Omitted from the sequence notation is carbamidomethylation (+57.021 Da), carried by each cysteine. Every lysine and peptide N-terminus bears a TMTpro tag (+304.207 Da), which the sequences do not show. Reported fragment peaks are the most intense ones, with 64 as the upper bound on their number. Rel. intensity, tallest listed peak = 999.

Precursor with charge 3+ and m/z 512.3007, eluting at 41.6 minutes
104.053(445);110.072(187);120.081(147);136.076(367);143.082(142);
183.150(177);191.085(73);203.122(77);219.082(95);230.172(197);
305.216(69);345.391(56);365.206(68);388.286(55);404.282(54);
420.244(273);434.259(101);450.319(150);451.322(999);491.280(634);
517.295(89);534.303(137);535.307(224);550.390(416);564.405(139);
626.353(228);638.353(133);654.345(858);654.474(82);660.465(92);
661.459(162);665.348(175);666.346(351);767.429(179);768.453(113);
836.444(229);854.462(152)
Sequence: DAYLSMVK
Certainty: 99%
Elemental formula: C57[13C]14H117N11[15N]4O19S
Theoretical neutral mass: 1533.8722 Da
Error: +5.3 ppm
Explained intensity: 62%
Species: Mus musculus
Identified fragments: Imm-M = 104.05 | Imm-Y = 136.08 | int. SM-CO = 191.09 | int. SM = 219.08 | tag ion = 305.22 | b1 = 420.24 | y1 = 451.32 | b2 = 491.28 | y2 = 550.39 | a3 = 626.35 | b3 = 654.35 | b4 = 767.43 | b5-H2O = 836.44 | b5 = 854.46

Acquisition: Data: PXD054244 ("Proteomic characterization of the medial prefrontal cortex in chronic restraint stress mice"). Species of origin: Mus musculus. Recorded for this sample: material: medial prefrontal cortex. Protein digestion was performed with trypsin. MS used: Orbitrap Fusion Lumos.